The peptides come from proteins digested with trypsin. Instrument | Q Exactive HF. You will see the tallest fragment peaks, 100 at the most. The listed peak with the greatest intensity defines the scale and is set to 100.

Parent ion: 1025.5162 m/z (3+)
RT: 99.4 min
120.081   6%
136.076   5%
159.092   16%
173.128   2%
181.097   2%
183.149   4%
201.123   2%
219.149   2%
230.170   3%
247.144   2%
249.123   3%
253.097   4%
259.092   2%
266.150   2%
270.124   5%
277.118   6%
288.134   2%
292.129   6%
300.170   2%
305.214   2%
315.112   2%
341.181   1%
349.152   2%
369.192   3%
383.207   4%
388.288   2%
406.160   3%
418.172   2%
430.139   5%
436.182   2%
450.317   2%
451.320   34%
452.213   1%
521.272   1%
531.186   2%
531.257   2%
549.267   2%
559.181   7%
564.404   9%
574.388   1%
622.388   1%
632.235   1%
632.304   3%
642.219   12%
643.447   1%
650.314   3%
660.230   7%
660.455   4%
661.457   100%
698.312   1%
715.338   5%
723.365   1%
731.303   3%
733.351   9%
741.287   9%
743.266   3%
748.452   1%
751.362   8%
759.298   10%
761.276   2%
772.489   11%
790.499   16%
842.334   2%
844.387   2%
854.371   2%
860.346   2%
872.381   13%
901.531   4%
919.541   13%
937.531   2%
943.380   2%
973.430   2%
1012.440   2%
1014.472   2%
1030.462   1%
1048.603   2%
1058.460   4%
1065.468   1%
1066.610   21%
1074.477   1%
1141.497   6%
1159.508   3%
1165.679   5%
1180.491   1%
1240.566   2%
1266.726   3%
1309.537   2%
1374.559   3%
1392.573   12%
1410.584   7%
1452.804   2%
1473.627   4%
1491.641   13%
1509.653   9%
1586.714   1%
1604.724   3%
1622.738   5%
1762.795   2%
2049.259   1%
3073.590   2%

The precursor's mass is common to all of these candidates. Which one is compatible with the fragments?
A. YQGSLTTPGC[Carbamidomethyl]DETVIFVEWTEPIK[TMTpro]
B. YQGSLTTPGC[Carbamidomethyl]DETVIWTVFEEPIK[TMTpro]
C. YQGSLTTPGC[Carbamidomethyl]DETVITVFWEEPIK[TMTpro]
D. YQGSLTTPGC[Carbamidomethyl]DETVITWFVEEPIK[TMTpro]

Which one? B, YQGSLTTPGC[Carbamidomethyl]DETVIWTVFEEPIK[TMTpro]. Series b and y, matched ions: 17 for A, 21 for B, 18 for C and 19 for D.

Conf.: 0.99
Assignments: 661.457 y3; 451.320 y1; 1066.610 y6; 790.499 y4; 159.092 Imm-W; 919.541 y5; 1491.641 b14-18; 1392.573 b13-18; 772.489 y4-18; 564.404 y2; 1509.653 b14; 733.351 b7-18; 751.362 b7; 660.230 int(PGC[Carbamidomethyl]DET); 1410.584 b13; 559.181 int(PGC[Carbamidomethyl]DE); 277.118 int(FE); 120.081 Imm-F; 292.129 b2; 136.076 Imm-Y; 430.139 int(PGC[Carbamidomethyl]D); 1622.738 b15; 270.124 int(WT-18); 1165.679 y7; 901.531 y5-18; 406.160 int(FEE); 1266.726 y8; 650.314 b6; 249.123 int(FE-28); 632.304 b6-18; 1604.724 b15-18; 1309.537 b12; 201.123 int(SL); 305.214 tag ion; 1048.603 y6-18; 1452.804 y9; 259.092 int(EE); 173.128 int(SL-28); 288.134 int(WT); 219.149 int(VF-28); 300.170 int(IW); 349.152 b3; 549.267 b5; 315.112 int(PGC[Carbamidomethyl]); 436.182 b4; 247.144 int(VF); 531.257 b5-18; 418.172 b4-18; 1065.468 b10; 1180.491 b11; 521.272 a5; 723.365 a7; 643.447 y3-18